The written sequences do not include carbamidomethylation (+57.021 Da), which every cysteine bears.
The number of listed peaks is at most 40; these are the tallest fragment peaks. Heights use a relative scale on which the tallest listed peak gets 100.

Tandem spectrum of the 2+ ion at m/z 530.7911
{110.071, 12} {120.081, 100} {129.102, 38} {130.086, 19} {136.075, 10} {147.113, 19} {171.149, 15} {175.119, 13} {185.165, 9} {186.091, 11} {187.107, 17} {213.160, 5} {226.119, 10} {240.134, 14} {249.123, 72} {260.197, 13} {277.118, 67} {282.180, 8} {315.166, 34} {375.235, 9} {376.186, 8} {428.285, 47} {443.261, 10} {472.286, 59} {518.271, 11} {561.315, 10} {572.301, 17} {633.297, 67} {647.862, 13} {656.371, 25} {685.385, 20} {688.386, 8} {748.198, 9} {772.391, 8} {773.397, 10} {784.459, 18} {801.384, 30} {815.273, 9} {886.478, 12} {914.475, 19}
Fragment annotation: 147.113 is y1 +K, 260.197 is y2 +L, 656.371 is y6, 784.459 is y7 +K, 277.118 is b2 +FQ(+0.98), 801.384 is b7, 914.475 is b8 +L, 129.102 is y1-18, 130.086 is y1-17, 249.123 is a2, 120.081 is immonium F
Best candidate: FQ(+0.98)KSPPDLK
Confidence: 55%
Also possible: DVFRDPALK [20%]
Neutral mass: 1059.568 Da

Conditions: Material from Homo sapiens was analysed. The enzyme used for digestion was trypsin. Fragmentation type: HCD.